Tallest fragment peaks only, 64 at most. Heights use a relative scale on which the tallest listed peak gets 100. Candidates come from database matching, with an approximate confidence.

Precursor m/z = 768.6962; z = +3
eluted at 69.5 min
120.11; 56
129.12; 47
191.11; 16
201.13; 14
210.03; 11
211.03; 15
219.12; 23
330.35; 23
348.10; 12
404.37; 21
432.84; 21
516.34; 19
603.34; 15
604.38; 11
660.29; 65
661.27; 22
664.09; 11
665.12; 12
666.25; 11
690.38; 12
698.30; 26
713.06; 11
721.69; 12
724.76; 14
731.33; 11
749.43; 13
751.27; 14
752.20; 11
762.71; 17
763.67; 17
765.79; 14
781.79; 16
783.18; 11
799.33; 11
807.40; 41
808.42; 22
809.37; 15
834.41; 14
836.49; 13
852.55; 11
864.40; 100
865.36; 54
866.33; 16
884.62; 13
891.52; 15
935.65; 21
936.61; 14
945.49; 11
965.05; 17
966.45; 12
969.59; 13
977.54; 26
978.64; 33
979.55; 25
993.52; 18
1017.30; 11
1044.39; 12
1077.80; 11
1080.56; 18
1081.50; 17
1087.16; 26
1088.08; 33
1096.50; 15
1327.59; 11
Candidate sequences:
* MSESGFKLLCQCLGFGSGHFR 99%
Calculated monoisotopic mass: 2303.0649 Da
Precursor mass error: +0.8 ppm
Explained intensity: 52%
Backbone bonds with an ion: 14 of 20
Organism: Homo sapiens
Precursor neutral mass: 2303.067 Da
Fragment annotation: 864.40 y(8)+ | 660.29 y(6)+ | 120.11 Imm-F | 865.36 y(8)+ 13C | 807.40 y(7)+ | 1087.16 y(20)++ | 977.54 y(9)+ | 219.12 b(2)+ | 808.42 y(7)+ 13C | 661.27 y(6)+ 13C | 404.37 y(7)++ | 935.65 y(17)++ | 432.84 y(8)++ | 516.34 y(4)+ | 1080.56 y(10)+ | 993.52 b(9)+ | 762.71 precursor-H2O+++ | 191.11 a(2)+ | 603.34 y(5)+ | 1096.50 b(10)+ | 201.13 b(2)-H2O+ | 749.43 b(14)++ or b(7)-H2O+ | 348.10 b(3)+ | 1327.59 b(12)+ | 713.06 y(13)++

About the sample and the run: The biological material was derived from Homo sapiens. The sample: material: cerebrospinal fluid; clinical group: non-pregnant. The protein sample was treated with trypsin for digestion. Instrument: Orbitrap Fusion Lumos (fragmentation by HCD). Fragment masses are of low resolution, good to about 0.5 m/z.